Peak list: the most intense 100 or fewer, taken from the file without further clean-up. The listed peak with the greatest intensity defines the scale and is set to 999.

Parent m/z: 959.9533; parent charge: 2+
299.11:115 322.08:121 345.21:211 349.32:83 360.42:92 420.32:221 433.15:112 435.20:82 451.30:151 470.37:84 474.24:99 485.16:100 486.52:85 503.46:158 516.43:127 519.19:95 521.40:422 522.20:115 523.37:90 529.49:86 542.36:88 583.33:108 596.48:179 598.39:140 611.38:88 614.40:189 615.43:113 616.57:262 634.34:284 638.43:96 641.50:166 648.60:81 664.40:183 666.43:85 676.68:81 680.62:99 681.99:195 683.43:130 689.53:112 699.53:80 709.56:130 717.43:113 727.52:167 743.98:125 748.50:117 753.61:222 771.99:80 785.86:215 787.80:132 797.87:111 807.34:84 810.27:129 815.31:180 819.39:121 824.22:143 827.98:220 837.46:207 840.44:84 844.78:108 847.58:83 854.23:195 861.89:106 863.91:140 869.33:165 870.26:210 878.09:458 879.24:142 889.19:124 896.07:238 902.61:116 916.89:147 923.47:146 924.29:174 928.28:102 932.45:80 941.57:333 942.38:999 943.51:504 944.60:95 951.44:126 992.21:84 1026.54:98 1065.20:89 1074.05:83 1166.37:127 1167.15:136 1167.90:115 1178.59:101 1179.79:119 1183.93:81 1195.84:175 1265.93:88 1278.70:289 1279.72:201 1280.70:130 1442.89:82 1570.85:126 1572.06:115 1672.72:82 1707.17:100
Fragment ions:
- y(3)+, 349.32
- y(5)+, 641.50
- b(6)+, 616.57
- b(7)+, 753.61
- b(13)+, 1179.79
- b(14)+, 1278.70
- b(16)+, 1570.85
- y(8)-NH3+, 837.46
- b(5)-H2O+, 470.37
- b(6)-H2O+, 598.39
- b(18)-H2O++, 878.09
- y(17)++ or y(8)+, 854.23
- b(14)+ isotope, 1279.72
Ranking:
* LVSGMQHPGSAGGVYETTQ | 35%
* another sequence or form | 65%

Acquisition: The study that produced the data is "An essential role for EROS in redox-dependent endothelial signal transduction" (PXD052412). The sample was obtained from Homo sapiens. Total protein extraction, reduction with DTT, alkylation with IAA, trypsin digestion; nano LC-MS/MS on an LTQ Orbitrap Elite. Experimental condition: strain: HUVEC; material: cells. Digestion of the proteins employed trypsin. Acquired on LTQ Orbitrap Elite with CID. Fragments were measured at unit resolution, so match them within 0.5 m/z.